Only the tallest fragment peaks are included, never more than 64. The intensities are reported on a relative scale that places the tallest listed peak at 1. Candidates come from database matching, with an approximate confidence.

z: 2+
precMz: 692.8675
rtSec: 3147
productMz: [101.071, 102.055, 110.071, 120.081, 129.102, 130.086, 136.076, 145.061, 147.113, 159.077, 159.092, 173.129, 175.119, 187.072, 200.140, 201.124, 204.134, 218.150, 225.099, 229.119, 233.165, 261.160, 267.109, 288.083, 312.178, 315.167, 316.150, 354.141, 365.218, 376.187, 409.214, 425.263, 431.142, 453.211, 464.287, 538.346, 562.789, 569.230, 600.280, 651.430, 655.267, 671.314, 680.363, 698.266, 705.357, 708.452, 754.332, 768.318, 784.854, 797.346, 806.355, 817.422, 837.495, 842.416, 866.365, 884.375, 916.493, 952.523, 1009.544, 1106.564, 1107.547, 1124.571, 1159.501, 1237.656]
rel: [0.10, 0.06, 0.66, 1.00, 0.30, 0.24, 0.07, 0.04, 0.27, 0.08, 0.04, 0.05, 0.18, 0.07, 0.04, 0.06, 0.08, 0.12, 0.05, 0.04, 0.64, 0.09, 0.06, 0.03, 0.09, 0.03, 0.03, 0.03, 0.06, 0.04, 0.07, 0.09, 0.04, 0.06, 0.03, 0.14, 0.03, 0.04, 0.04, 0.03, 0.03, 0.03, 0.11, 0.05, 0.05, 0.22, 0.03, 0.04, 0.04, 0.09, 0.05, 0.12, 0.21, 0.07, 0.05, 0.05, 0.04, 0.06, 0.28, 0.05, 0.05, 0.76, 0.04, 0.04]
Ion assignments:
175.119,y1
312.178,y2
425.263,y3
538.346,y4
651.430,y5
708.452,y6
837.495,y7
952.523,y8
1009.544,y9
1124.571,y10
562.789,y10^2
1237.656,y11
261.160,b2
376.187,b3
1106.564,y10-18
1107.547,y10-17
233.165,a2
159.077,int. EG-28
187.072,int. EG
201.124,int. ID-28
229.119,int. ID
288.083,int. DGD
102.055,immonium E
110.071,immonium H
120.081,immonium F
Match: FIDGDEGILLHR, 0.99
PTMs: none
Chemical formula: C62H97N17O19
Mass error: +4.2 ppm
Intensity explained: 64%
Bond coverage: 11 of 11
Observed mass: 1383.720 Da
Peptide ends: one end was not made by the enzyme
Order not shown by the fragments: none

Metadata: Protein cleavage by trypsin. Fragment ions were generated by HCD.